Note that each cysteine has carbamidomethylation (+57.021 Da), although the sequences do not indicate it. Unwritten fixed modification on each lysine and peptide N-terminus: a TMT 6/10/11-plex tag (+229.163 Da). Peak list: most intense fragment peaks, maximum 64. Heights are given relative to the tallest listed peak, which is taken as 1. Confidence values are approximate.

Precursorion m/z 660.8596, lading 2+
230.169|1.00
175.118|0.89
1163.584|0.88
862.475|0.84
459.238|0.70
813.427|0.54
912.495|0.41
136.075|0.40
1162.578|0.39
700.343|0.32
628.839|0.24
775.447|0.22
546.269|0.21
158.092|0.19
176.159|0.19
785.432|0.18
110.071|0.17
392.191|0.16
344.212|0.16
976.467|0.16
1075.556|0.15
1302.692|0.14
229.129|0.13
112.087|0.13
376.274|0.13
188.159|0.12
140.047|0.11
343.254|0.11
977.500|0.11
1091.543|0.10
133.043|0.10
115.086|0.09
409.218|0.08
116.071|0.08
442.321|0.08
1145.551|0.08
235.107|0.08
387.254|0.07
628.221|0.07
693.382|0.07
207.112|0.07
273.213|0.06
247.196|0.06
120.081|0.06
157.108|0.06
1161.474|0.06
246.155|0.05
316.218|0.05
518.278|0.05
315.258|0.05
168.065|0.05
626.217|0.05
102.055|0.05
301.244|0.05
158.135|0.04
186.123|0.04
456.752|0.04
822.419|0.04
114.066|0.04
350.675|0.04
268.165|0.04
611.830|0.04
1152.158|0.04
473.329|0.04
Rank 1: NDSPGLVYAR
Estimated confidence: 0.99
Also possible: -
Elemental formula: C55[13C]4H94N15[15N]O18
Calculated monoisotopic mass: 1319.7037 Da
Precursor mass error: +0.8 ppm
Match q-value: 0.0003
Observed mass: 1319.705 Da
Residues whose order the peaks leave open: P4-G5
Fragment annotation:
| m/z | ion |
|---|---|
| 175.118 | y1 |
| 246.155 | y2 |
| 409.218 | y3 |
| 775.447 | y7 |
| 862.475 | y8 |
| 977.500 | y9 |
| 344.212 | b1 |
| 459.238 | b2 |
| 546.269 | b3 |
| 700.343 | b5 |
| 813.427 | b6 |
| 912.495 | b7 |
| 1075.556 | b8 |
| 157.108 | y1-H2O |
| 158.092 | y1-NH3 |
| 229.129 | y2-NH3 |
| 392.191 | y3-NH3 |
| 316.218 | a1 |
| 518.278 | a3 |
| 785.432 | a6 |
| 207.112 | int(YA-CO) |
| 235.107 | int(YA) |
| 268.165 | int(PGL) |
| 112.087 | immonium R-NH3 |
| 136.075 | immonium Y |
| 230.169 | whole tag |

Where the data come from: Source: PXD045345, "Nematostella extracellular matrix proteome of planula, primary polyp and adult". Organism of origin: Nematostella vectensis. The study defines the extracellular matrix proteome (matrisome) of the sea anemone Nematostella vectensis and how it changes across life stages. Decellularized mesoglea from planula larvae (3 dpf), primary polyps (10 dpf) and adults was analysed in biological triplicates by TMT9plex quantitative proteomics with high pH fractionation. Recorded for this sample: material: decellularized mesoglea (extracellular matrix). Digestion: trypsin. The experiment used Q Exactive as its mass spectrometer.